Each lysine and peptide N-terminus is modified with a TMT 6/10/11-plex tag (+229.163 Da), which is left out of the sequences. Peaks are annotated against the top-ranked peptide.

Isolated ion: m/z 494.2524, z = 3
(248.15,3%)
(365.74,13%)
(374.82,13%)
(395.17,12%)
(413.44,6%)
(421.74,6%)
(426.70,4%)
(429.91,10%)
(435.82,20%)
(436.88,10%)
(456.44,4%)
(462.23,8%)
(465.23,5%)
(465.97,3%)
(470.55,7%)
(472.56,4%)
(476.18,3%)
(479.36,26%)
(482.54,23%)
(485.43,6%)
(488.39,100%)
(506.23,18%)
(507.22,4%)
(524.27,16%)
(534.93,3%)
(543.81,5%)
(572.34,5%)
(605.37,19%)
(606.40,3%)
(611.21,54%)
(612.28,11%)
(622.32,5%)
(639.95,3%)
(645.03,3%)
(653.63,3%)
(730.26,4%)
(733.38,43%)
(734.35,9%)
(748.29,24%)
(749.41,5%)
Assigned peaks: y3+ = 395.17; y4+ = 524.27; y5+ = 611.21; y6+ = 748.29; y6++ = 374.82; b2+ = 506.23; b3+ = 605.37; b4+ = 733.38; b5++ = 435.82; b8++ = 572.34; y6-H2O+ = 730.26; y6-H2O++ = 365.74; y7-H2O++ = 429.91; b6++ or y8-H2O++ = 479.36; b3+ iso1 = 606.40; y5+ iso1 = 612.28; b4+ iso1 = 734.35; y6+ iso1 = 749.41
Possible peptides:
* FEVQHSEGYR - very strong
PTMs: only the fixed ones | Monoisotopic mass: 1479.7309 Da | Mass error: +3.0 ppm | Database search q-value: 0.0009 | Protein match: Nuclear distribution protein nudE homolog 1 (NDE1, Q9NXR1) | Protein's organism: Homo sapiens | Order taken from the database: F1-E2, Y9-R10

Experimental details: The sample is from Homo sapiens. Protein cleavage by trypsin. Precursors were fragmented using CID; instrument: Orbitrap Fusion Lumos. Expect fragment mass errors of up to 0.5 m/z.